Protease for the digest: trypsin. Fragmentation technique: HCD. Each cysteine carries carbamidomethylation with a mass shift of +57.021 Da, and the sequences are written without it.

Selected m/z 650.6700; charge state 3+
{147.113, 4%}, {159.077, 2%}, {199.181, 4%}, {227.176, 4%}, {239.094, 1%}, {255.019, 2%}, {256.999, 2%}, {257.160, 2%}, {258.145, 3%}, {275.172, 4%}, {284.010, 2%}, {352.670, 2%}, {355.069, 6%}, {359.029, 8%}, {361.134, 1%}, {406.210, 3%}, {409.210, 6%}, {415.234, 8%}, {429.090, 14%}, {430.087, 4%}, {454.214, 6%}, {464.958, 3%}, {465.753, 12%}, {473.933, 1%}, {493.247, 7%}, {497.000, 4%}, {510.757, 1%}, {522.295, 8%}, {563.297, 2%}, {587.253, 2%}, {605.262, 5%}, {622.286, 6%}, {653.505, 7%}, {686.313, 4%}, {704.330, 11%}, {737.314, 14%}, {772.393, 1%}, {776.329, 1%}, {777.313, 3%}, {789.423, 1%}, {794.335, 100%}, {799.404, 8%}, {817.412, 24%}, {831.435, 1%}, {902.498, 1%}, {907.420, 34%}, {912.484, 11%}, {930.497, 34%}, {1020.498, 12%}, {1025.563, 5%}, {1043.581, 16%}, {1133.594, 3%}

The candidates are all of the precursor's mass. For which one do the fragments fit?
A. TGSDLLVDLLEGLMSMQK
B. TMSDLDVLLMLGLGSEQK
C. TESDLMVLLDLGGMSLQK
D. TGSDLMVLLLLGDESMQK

Candidate D: TGSDLMVLLLLGDESMQK. How many b and y ions does each candidate match? 6 for A, 2 for B, 2 for C and 19 for D.

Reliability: confident
Peak identities: 147.113 = y1; 275.172 = y2; 406.210 = y3; 493.247 = y4; 622.286 = y5; 737.314 = y6; 794.335 = y7; 907.420 = y8; 454.214 = y8++; 1020.498 = y9; 510.757 = y9++; 1133.594 = y10; 159.077 = b2; 361.134 = b4; 605.262 = b6; 704.330 = b7; 817.412 = b8; 930.497 = b9; 1043.581 = b10; 257.160 = y2-H2O; 258.145 = y2-NH3; 776.329 = y7-H2O; 777.313 = y7-NH3; 587.253 = b6-H2O; 686.313 = b7-H2O; 799.404 = b8-H2O; 912.484 = b9-H2O; 1025.563 = b10-H2O; 789.423 = a8; 902.498 = a9; 199.181 = int LL-CO; 227.176 = int LL